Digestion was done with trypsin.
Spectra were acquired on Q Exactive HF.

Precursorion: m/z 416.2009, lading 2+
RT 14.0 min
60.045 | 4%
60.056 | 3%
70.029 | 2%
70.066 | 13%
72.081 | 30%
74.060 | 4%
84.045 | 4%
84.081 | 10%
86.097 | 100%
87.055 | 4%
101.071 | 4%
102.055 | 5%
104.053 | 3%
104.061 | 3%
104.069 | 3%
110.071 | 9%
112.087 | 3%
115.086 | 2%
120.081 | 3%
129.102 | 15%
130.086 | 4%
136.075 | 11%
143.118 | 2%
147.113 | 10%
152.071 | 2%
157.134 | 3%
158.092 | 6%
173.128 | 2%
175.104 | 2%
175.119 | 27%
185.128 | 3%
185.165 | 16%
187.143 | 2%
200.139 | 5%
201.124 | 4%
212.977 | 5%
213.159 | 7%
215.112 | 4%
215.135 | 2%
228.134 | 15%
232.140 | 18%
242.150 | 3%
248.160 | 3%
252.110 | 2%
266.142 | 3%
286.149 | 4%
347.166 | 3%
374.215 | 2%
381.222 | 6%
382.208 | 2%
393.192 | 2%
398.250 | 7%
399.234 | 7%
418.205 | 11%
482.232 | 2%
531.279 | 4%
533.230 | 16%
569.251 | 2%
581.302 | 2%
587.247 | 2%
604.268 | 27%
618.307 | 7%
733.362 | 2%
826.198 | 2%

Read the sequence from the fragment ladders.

The precursor sits at m/z 416.2009 with charge 2+, so the neutral mass is 830.387 Da.

With water plus a proton (19.018) as the starting point, the y ladder from the C-terminus reads:
y1 175.119: +156.101 = R
y2 232.140: +57.021 = G
y3 347.166: +115.026 = D
y4 418.205: +71.039 = A
y5 533.230: +115.025 = D
y6 604.268: +71.038 = A
From: last y ion; to: whole peptide (MH+); difference: 227.13 = a gap that may be A + R, or L/I + N, or Q + V (this step gives no order)

That gives [227.13 Da]ADADGR; these steps do not settle the rest.

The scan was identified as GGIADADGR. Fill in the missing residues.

- GGI: calculated 227.127, observed 227.13
The peptide's calculated mass is 830.388 Da.

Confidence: 0.99
Fragment annotation: L/I immonium at 86.097 | y(1) at 175.119 | y(6) at 604.268 | y(2) at 232.140 | y(5) at 533.230 | b(3) at 228.134 | y(4) at 418.205 | y(1)-NH3 at 158.092 | a(3) at 200.139 | y(2)-NH3 at 215.112 | a(2) at 87.055 | int(IA-CO) at 157.134 | int(IA) at 185.128 | int(GIA) at 242.150 | R-NH3 immonium at 112.087 | y(3) at 347.166 | y(6)-NH3 at 587.247